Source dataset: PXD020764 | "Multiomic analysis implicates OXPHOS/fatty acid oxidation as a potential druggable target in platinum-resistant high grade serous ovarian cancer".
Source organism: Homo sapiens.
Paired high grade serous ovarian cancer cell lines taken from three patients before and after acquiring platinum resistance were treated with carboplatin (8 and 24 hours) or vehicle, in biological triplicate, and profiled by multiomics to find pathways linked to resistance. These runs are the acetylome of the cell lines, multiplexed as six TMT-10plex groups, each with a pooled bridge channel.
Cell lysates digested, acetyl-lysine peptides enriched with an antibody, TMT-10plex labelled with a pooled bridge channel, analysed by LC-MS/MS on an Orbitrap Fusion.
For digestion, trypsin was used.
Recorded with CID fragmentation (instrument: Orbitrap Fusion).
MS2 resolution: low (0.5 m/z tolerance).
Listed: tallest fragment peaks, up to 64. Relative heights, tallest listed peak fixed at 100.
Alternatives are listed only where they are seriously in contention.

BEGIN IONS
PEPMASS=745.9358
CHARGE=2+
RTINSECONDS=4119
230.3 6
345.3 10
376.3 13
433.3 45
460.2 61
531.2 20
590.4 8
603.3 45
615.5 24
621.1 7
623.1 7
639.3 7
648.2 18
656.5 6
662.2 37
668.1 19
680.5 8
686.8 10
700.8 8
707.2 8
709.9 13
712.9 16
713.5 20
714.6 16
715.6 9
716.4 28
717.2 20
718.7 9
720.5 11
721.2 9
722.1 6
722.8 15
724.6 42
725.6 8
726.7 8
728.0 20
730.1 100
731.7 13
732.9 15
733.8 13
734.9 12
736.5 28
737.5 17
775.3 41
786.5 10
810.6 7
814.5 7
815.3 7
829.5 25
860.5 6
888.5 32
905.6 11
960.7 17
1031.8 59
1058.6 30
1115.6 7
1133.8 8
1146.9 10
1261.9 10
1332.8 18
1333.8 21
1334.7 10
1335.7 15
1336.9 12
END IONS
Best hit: (+229.16)-DDAMLLK(+42.01)GK(+229.16)
Match confidence: very strong
Formula: C60[13C]8H117N13[15N]2O19S
Calculated mass: 1489.8580 Da
Backbone bonds with an ion: 8 of 8
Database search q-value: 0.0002
Protein match: 60 kDa heat shock protein, mitochondrial (HSPD1, P10809)
Protein positions: 353-361
Protein's organism: Homo sapiens
Neutral mass: 1489.857 Da
What each peak is: 345.3 -> b1, 376.3 -> y1, 433.3 -> y2, 460.2 -> b2, 531.2 -> b3, 603.3 -> y3, 662.2 -> b4, 716.4 -> y4, 775.3 -> b5, 829.5 -> y5, 860.5 -> a6, 888.5 -> b6, 960.7 -> y6, 1031.8 -> y7, 1058.6 -> b7, 1115.6 -> b8